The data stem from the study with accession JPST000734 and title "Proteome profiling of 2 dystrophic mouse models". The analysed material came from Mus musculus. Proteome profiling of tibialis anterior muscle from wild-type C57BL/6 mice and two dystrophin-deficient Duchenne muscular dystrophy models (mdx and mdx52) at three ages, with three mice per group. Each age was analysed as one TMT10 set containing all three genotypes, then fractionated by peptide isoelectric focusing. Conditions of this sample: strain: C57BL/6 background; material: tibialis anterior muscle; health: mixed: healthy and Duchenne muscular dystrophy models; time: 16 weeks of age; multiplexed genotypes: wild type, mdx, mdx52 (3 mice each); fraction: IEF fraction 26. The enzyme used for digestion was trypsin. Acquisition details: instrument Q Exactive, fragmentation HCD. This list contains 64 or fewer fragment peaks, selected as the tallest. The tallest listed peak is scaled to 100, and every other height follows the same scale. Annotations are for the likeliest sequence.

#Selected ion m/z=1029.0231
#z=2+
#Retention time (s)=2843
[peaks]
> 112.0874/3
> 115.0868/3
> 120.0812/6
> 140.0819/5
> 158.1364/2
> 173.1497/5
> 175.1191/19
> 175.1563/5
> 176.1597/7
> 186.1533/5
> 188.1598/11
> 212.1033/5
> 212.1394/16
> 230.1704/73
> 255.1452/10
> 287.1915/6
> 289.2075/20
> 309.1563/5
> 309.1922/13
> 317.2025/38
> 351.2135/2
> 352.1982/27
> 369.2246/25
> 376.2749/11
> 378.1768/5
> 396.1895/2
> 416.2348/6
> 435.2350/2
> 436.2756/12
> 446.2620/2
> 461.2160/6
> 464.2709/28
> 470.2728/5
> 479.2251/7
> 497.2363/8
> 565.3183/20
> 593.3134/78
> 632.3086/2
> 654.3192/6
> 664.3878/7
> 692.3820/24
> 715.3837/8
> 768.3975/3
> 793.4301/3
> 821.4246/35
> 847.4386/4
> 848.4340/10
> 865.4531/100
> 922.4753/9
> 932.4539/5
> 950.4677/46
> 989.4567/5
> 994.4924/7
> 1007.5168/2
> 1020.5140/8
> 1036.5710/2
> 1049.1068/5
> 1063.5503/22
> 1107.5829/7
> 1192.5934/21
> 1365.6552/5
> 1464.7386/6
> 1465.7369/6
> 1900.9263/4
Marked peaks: 175.1191 = y1+ +R, 369.2246 = y3+ +PP, 470.2728 = y4+ +T, 768.3975 = y7+ +PNS, 865.4531 = y8+ +P, 994.4924 = y9+ +E, 1107.5829 = y10+ +I, 1365.6552 = y12+ +EE, 1464.7386 = y13+ +V, 317.2025 = b1+ +[TMT6plex]-S, 464.2709 = b2+ +F, 593.3134 = b3+ +E, 692.3820 = b4+ +V, 821.4246 = b5+ +E, 950.4677 = b6+ +E, 1063.5503 = b7+ +I, 1192.5934 = b8+ +E, 255.1452 = y2-NH3+, 351.2135 = y3-H2O+, 352.1982 = y3-NH3+, 654.3192 = y6-NH3+, 847.4386 = y8-H2O+, 848.4340 = y8-NH3+, 446.2620 = b2-H2O+, 932.4539 = b6-H2O+, 289.2075 = a1+, 436.2756 = a2+, 565.3183 = a3+, 664.3878 = a4+, 793.4301 = a5+, 922.4753 = a6+, 1020.5140 = prec-NH3++, 212.1033 = internal PN, 309.1563 = internal PPN, 396.1895 = internal PPNS, 497.2363 = internal PPNST, 112.0874 = imm. R-NH3, 120.0812 = imm. F, 230.1704 = tag ion, 1465.7369 = y13+ isotope
Interpretation: [TMT6plex]-SFEVEEIEPPNSTPPR (confidence 99%)
Molecular formula: C88[13C]4H142N21[15N]O31
Theoretical neutral mass: 2056.0316 Da
Precursor mass error: +0.0 ppm
Explained intensity: 83%
Residues whose order the peaks leave open: P10-S12